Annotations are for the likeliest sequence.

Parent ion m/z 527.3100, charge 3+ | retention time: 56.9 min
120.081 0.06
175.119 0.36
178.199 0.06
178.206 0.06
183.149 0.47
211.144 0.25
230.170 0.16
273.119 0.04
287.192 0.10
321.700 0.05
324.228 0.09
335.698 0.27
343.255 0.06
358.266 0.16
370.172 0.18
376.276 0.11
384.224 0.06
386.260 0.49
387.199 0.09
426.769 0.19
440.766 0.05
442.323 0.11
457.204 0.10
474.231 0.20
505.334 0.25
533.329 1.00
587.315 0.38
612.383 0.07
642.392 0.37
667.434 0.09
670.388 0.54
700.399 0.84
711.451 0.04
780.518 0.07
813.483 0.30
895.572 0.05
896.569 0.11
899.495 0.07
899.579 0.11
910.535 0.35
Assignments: 175.12 y1 +R, 387.20 y3 +PD, 474.23 y4 +S, 587.32 y5 +I, 700.40 y6 +I, 813.48 y7 +I, 910.54 y8 +P, 287.19 b1 +[TMT6plex]-G, 386.26 b2 +V, 533.33 b3 +F, 670.39 b4 +H, 335.70 b4++, 384.22 b5++ +P, 440.77 b6++ +I, 273.12 y2-NH3, 370.17 y3-NH3, 457.20 y4-NH3, 358.27 a2, 505.33 a3, 642.39 a4, 183.15 PI-CO internal, 211.14 PI internal, 324.23 PII internal, 120.08 F immonium, 230.17 tag ion
Leading candidate: [TMT6plex]-GVFHPIIISPDR, very strong
Modifications: a TMT 6/10/11-plex tag on the N-terminus
Molecular formula: C71[13C]4H119N18[15N]O18
Calculated mass: 1578.9085 Da
Mass error: -0.2 ppm
Source protein: Aldehyde oxidase 1 (Aox1, O54754)
Location: 278-289
Protein's organism: Mus musculus

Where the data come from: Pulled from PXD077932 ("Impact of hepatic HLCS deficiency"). Taxon: Mus musculus. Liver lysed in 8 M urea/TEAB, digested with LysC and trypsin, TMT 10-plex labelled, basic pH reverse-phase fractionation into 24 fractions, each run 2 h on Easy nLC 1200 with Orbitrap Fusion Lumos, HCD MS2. The sample: run type: fraction series; material: liver; genotype: Hlcs floxed; time: 24 h fasted; tmt mix: eGFP-injected control and iCre-injected Hlcs liver knockout; fraction: 10. Proteins were proteolysed with trypsin. Instrument and fragmentation method: Orbitrap Fusion Lumos, HCD.